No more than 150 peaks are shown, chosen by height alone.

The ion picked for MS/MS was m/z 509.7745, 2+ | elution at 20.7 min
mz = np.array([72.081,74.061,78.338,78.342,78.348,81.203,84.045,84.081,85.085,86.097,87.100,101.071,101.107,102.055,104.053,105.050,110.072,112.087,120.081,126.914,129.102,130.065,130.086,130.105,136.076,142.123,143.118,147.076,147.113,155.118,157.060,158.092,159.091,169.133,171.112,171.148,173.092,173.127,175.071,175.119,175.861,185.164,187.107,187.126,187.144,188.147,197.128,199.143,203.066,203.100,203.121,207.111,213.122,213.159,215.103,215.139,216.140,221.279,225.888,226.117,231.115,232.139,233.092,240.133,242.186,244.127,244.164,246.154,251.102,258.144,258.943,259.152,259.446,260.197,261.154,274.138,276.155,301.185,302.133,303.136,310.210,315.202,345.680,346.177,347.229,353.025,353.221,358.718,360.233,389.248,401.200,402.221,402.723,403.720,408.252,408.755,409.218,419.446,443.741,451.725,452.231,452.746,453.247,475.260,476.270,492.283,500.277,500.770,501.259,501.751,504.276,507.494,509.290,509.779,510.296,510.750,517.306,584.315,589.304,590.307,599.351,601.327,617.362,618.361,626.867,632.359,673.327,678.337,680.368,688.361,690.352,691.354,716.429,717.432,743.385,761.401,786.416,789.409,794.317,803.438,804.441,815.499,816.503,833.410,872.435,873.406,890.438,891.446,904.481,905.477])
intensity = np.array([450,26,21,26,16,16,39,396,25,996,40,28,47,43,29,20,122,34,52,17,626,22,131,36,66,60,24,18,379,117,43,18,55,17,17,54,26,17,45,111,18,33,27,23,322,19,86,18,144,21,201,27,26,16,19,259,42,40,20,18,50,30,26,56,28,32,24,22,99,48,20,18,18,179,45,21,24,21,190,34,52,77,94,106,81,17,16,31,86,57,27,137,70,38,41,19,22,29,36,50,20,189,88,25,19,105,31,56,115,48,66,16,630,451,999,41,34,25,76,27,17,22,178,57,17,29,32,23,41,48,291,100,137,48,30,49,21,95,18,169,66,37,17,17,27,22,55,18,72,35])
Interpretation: KEEIKDEK - very high
Formula: C43H75N11O17 | Monoisotopic mass: 1017.5342 Da | Precursor mass error: +0.2 ppm | Cleavages seen: 5 of 7 | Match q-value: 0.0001 | From protein: Caldesmon (CALD1, Q05682) | Location: 460-467 | Protein's organism: Homo sapiens | Neutral mass: 1017.534 Da | Residues the ladder does not order: I4-D6
Explained peaks: 86.097 -> imm L/I, 129.102 -> y1-18, 84.081 -> imm K-17, 147.113 -> y1, 130.086 -> y1-17, 501.259 -> parent-17(2+), 240.133 -> b2-18, 500.770 -> parent-18(2+), 890.438 -> y7, 761.401 -> y6, 258.144 -> b2, 101.107 -> a1, 102.055 -> imm E, 87.100 -> imm L/I iso1, 84.045 -> imm E-18, 130.105 -> y1-18 iso1, 743.385 -> b6, 632.359 -> y5, 872.435 -> b7, 85.085 -> imm K-17 iso1, 276.155 -> y2, 891.446 -> y7 iso1

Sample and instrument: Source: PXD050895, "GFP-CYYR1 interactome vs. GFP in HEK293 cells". Organism(s): Homo sapiens. Peptides were produced with trypsin as the protease. Run on Q Exactive HF-X, fragmented with HCD.